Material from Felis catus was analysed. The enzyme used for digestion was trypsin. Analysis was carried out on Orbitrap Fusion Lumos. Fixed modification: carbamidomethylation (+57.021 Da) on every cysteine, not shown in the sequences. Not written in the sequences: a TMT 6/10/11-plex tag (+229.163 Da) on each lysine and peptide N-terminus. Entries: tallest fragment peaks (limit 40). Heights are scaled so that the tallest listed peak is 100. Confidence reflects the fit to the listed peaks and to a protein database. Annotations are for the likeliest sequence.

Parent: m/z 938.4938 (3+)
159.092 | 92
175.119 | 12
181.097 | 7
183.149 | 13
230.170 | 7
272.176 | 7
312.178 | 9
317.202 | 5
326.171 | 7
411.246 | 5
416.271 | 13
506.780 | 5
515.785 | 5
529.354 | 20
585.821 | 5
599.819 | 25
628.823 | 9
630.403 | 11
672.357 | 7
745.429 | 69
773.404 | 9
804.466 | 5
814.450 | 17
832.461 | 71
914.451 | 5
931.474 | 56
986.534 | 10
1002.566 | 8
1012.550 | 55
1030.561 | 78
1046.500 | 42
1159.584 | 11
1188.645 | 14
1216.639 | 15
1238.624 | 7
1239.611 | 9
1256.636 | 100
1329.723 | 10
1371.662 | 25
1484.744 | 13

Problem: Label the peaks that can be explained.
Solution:
y1	175.119
y2	312.178
y3	411.246
y5	672.357
y6	773.404
y8	931.474
y9	1046.500
y10	1159.584
y11	1256.636
y11++	628.823
y12	1371.662
y13	1484.744
b1	317.202
b2	416.271
b3	529.354
b4	630.403
b5	745.429
b6	832.461
b8	1030.561
b9	1216.639
b10	1329.723
y8-NH3	914.451
y11-H2O	1238.624
y11-NH3	1239.611
b6-H2O	814.450
b8-H2O	1012.550
a6	804.466
a8	1002.566
a9	1188.645
internal IDP	326.171
imm(W)	159.092
intact tag	230.170

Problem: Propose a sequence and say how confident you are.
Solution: SVLTDSPTWIIDPIDGTTNFVHR
Reliability: 0.99

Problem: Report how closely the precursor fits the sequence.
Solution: The calculated value is m/z 938.4939, and the resulting error is -0.1 ppm.

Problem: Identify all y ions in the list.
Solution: y1, y2, y3, y5, y6, y8, y9, y10, y11, y12 and y13.